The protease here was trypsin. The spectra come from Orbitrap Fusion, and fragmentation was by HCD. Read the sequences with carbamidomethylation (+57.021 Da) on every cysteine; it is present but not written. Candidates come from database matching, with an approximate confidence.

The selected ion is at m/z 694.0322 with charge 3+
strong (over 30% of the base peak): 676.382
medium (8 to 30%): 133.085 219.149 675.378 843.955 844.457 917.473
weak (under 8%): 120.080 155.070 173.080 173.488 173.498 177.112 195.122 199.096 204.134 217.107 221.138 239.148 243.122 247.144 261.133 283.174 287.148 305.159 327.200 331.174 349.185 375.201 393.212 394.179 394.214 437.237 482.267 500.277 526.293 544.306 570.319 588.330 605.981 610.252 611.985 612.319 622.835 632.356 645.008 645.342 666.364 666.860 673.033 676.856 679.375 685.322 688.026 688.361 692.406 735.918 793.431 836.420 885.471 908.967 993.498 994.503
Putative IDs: {"FVM[Oxidation]TDLLP[Oxidation]GTWQVLKDGK": "30%"}
Interpreted peaks: 120.080 [Imm-F], 204.134 [y2], 219.149 [a2], 247.144 [b2], 394.179 [b3], 610.252 [b5], 611.985 [y16+++], 612.319 [y16+++ iso1], 622.835 [y11++], 645.008 [y17+++], 645.342 [y17+++ iso1], 679.375 [y12++], 688.026 [p-H2O+++], 688.361 [p-NH3+++], 735.918 [y13++], 793.431 [y14++], 836.420 [b7], 843.955 [y15++], 844.457 [y15++ iso1], 885.471 [y16-CH4SO++], 908.967 [y16-NH3++], 917.473 [y16++]